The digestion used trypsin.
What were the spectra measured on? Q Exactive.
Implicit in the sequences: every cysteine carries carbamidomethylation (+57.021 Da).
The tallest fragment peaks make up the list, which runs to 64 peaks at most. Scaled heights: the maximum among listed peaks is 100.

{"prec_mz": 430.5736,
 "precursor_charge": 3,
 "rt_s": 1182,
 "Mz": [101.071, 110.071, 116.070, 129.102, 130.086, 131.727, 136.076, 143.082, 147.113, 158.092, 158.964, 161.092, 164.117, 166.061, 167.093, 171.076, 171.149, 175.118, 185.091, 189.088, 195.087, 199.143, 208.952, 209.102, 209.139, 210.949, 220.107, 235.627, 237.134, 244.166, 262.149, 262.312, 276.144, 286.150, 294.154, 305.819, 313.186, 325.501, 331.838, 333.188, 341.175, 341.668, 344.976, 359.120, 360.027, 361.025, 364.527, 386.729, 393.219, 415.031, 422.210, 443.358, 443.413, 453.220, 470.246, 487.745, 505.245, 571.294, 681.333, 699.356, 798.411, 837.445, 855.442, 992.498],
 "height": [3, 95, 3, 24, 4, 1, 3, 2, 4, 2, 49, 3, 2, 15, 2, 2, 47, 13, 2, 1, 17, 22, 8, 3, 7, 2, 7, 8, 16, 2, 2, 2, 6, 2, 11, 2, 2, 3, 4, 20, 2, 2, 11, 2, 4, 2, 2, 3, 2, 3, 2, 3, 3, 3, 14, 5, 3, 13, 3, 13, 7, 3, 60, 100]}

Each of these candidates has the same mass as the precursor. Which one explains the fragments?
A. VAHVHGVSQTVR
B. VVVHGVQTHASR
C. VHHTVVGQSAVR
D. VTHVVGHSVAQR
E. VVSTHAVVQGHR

B, i.e. VVVHGVQTHASR. Counting the matched b and y ions gives 1 for A, 11 for B, 2 for C, 1 for D and 2 for E.

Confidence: almost certain
Peak identities: y9 at 992.498, Imm-H at 110.071, y8 at 855.442, a2 at 171.149, b2 at 199.143, y3 at 333.188, int(HG) at 195.087, int(VH) at 237.134, y4 at 470.246, y1 at 175.118, y6 at 699.356, y5 at 571.294, int(VHG) at 294.154, y4(2+) at 235.627, int(VH-CO) at 209.139, y9-H2O(2+) at 487.745, Imm-Q at 101.071, int(HA) at 209.102, y4-NH3 at 453.220, int(HGVQ) at 422.210, y6-NH3(2+) at 341.668, y5(2+) at 286.150, y6-H2O(2+) at 341.175, y2 at 262.149, y1-NH3 at 158.092, y10(3+) at 364.527, int(HG-CO) at 167.093